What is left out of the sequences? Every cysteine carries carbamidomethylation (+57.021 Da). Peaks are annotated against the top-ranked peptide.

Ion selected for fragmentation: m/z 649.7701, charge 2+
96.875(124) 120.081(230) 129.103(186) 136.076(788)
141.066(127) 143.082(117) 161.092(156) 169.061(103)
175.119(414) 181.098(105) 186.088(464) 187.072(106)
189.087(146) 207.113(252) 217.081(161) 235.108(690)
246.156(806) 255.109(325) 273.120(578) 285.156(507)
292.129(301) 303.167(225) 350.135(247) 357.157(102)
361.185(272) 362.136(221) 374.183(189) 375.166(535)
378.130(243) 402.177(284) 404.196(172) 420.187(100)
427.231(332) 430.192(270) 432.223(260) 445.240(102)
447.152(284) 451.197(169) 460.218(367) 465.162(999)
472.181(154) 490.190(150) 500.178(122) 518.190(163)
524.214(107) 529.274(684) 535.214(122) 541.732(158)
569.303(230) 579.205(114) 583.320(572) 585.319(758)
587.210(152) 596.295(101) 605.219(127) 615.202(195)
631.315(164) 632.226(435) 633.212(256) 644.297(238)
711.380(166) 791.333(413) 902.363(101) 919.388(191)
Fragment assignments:
immonium Y 136.076
y1 175.119
a2 189.087
b2 217.081
y2 246.156
y3 361.185
b3-18 362.136
y4 432.223
y8-18^2 451.197
b4-18 490.190
y5 529.274
y9^2 541.732
y6 644.297
y7 791.333
y8-17 902.363
y8 919.388
Candidates, best first:
* DTYQM(ox)DPAN(deam)AR (confident)
Modifications: oxidation on M5 and deamidation on N9; Theoretical neutral mass: 1297.5245 Da; Share of listed intensity explained: 29%; Residues whose order the peaks leave open: D1-T2

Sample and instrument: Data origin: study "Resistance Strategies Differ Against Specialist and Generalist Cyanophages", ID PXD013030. Recorded for this sample: organism: Synechococcus; treatment: cyanophage infection. Cleavage enzyme: trypsin. Data were collected with HCD fragmentation on Q Exactive.